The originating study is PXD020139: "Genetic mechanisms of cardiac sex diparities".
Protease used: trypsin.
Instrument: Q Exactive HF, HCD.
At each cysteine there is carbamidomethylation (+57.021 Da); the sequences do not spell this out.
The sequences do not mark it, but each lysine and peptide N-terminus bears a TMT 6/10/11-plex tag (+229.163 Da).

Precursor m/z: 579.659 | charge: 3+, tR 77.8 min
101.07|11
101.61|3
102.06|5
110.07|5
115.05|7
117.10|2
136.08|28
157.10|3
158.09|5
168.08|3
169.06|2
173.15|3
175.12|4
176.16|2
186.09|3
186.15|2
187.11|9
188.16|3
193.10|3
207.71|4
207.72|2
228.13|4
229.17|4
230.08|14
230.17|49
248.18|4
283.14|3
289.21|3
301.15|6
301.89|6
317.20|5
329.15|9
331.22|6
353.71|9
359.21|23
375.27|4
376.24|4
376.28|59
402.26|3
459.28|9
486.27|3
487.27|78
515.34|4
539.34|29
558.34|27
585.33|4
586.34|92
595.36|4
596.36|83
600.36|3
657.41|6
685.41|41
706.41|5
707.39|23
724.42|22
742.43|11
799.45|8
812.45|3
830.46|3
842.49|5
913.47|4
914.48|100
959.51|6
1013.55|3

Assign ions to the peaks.
101.07 (immonium Q), 102.06 (immonium E), 115.05 (GG internal), 136.08 (immonium Y), 157.10 (VG internal), 158.09 (QG-CO internal), 186.09 (QG internal), 228.13 (QV internal), 230.08 (GGD internal), 230.17 (whole tag), 329.15 (VGGD internal), 331.22 (a1), 359.21 (b1), 376.28 (y1), 459.28 (a2), 487.27 (b2), 539.34 (y2), 558.34 (a3), 586.34 (b3), 596.36 (y3), 657.41 (a4), 685.41 (b4), 706.41 (y4-H2O), 707.39 (y4-NH3), 724.42 (y4), 742.43 (b5), 799.45 (b6), 914.48 (b7), 1013.55 (b8)

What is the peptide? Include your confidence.
EQVVGGDVQGYK (high)